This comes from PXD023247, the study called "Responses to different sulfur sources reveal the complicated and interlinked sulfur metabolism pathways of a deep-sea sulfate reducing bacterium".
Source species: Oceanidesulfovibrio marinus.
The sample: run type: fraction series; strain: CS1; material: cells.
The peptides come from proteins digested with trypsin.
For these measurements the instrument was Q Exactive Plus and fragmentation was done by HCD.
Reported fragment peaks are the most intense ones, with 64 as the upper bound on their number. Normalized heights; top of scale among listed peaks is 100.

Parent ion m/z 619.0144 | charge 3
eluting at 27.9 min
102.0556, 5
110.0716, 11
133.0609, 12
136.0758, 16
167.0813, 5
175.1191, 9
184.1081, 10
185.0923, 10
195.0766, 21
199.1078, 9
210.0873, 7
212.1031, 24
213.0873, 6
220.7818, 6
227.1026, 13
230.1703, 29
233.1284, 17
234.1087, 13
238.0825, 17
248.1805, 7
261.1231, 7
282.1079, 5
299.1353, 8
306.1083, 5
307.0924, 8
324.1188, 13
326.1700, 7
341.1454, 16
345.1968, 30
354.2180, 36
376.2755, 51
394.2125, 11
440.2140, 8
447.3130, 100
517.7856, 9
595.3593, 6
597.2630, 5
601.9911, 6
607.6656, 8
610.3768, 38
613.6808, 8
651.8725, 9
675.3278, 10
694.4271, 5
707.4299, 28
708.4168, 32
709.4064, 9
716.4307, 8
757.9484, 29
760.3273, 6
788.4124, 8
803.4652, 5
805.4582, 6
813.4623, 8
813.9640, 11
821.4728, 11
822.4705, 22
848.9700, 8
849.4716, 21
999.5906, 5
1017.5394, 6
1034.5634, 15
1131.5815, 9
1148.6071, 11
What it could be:
#1 NPEVIRPIDNPYAK(+229.16): 0.99
Molecular formula: C81[13C]4H136N21[15N]O24
Calculated monoisotopic mass: 1854.0202 Da
Precursor mass error: +0.6 ppm
Intensity explained: 70%
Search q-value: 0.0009
Protein match: Dihydroxy-acid dehydratase (ilvD, A0A6P1ZKK4)
Protein positions: 358-371
Protein's organism: Oceanidesulfovibrio marinus
Precursor neutral mass: 1854.021 Da
Residues the ladder does not order: N1-P2, P7-D9
Ion assignments: 447.3130 = y2+, 376.2755 = y1+, 610.3768 = y3+, 354.2180 = y4++, 708.4168 = y10++, 230.1703 = cleaved tag, 757.9484 = y11++, 707.4299 = y4+, 212.1031 = b2+, 822.4705 = y12++, 195.0766 = b2-NH3+, 233.1284 = int. PY-CO, 341.1454 = b3+, 136.0758 = immonium Y, 1034.5634 = b9+, 324.1188 = b3-NH3+, 227.1026 = int. PE, 1148.6071 = b10+, 813.9640 = y12-NH3++, 821.4728 = y5+, 184.1081 = a2+, 709.4064 = b6+, 651.8725 = y9++, 1131.5815 = b10-NH3+, 199.1078 = int. PE-CO, 517.7856 = b9++, 813.4623 = y12-H2O++, 440.2140 = b4+, 261.1231 = int. PY, 326.1700 = int. PEV, 1017.5394 = b9-NH3+, 595.3593 = int. PEVIR, 102.0556 = immonium E